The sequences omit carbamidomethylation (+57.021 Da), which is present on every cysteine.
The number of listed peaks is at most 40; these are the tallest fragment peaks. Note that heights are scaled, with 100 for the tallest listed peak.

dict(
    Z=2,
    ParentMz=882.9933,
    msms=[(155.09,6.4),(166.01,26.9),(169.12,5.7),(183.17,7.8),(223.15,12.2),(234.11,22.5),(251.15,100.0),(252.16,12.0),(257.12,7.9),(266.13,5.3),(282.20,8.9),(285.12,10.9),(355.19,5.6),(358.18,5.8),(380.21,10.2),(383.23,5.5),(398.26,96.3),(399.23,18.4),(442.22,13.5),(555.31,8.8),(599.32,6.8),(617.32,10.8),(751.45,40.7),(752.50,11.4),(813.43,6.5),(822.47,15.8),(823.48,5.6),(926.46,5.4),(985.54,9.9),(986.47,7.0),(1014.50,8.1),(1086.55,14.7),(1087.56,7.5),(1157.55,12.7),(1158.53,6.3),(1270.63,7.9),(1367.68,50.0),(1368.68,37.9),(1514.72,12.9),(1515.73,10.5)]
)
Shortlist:
1. IHFPLATYAPVISAEK(+8.01) (confidence 99%)
Molecular formula: C78[13C]6H129N17[15N]2O22
Calculated mass: 1763.9702 Da
Bond coverage: 12 of 15
Observed mass: 1763.972 Da
Peaks accounted for: y1 155.09, a2 223.15, b2-17 234.11, b2 251.15, y2-18 266.13, y3 355.19, b3-18 380.21, b3 398.26, b3+i 399.23, y4 442.22, y5 555.31, y7 751.45, y7+i 752.50, y8 822.47, y8+i 823.48, b8-17 926.46, y9 985.54, y9+i 986.47, b9 1014.50, y10 1086.55, y10+i 1087.56, y11 1157.55, y11+i 1158.53, y12 1270.63, y13 1367.68, y13+i 1368.68, y14 1514.72, y14+i 1515.73

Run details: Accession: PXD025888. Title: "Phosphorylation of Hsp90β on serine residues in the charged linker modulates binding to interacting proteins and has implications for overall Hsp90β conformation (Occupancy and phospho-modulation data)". organism=Homo sapiens. Data were collected on Orbitrap Fusion. Low-resolution MS/MS; allow 0.5 m/z on fragment masses.